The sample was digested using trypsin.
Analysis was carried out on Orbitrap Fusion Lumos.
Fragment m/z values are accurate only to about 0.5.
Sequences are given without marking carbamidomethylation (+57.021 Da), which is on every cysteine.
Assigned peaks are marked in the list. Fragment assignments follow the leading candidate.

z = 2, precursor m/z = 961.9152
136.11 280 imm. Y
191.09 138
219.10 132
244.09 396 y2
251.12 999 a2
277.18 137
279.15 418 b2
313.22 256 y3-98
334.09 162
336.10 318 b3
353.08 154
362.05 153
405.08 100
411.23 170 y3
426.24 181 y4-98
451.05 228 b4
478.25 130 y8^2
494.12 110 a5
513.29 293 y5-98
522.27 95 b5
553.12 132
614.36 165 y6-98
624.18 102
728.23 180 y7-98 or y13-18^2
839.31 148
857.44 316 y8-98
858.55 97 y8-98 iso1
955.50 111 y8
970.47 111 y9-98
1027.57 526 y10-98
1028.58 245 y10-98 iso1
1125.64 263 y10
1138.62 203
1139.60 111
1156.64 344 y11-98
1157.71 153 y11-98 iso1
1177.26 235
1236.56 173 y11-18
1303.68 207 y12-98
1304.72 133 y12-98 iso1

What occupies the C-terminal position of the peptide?
K = lysine.

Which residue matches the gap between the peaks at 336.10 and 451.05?
Gap of 114.95 observed, consistent with residue mass 115.03 for aspartate (D).

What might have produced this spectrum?
DYGDAFEGIENTSLS(+79.97)PK
Assignment confidence: 0.98

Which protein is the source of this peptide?
Transcriptional modulator WTM1 (WTM1, Q12363), residues 84 to 100.

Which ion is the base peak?
m/z 251.12 is assigned as a2, that is, the first 2 residues (DY), charge 1+, minus CO.

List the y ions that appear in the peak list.
y2, y3, y8 and y10.